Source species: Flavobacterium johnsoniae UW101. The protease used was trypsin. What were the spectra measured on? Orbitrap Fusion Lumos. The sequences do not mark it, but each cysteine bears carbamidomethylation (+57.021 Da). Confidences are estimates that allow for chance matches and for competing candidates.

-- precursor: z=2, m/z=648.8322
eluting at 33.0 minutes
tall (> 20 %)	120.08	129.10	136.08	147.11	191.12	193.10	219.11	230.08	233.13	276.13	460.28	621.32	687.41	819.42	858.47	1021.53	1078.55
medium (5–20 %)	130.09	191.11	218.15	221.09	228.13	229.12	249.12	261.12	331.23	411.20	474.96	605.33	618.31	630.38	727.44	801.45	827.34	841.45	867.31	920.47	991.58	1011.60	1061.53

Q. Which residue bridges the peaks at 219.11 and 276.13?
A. The two peaks differ by 57.02; this matches glycine (G), residue mass 57.02.

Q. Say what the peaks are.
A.
| m/z | ion |
|---|---|
| 858.47 | y9 |
| 191.12 | a2 |
| 120.08 | imm F |
| 1078.55 | y11 |
| 136.08 | imm Y |
| 219.11 | b2 |
| 276.13 | b3 |
| 687.41 | y7 |
| 1021.53 | y10 |
| 193.10 | GY-CO internal |
| 147.11 | y1 |
| 129.10 | y1-H2O |
| 460.28 | y4 |
| 218.15 | y2 |
| 801.45 | y8 |
| 221.09 | GY internal |
| 630.38 | y6 |
| 130.09 | y1-NH3 |
| 841.45 | y9-NH3 |
| 331.23 | y3 |
| 228.13 | GGL internal |
| 1061.53 | y11-NH3 |

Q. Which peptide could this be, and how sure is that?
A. AFGYGNGGLEIAK (almost certain)

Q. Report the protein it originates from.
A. Alanine racemase (Fjoh_1318, A5FKC2), residues 493 to 505.

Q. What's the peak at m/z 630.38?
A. At m/z 630.38 the ion is y6, which denotes the last 6 residues (GLEIAK), charge 1+.

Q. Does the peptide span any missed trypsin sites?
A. Zero missed sites.

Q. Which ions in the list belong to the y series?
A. y1, y2, y3, y4, y6, y7, y8, y9, y10 and y11.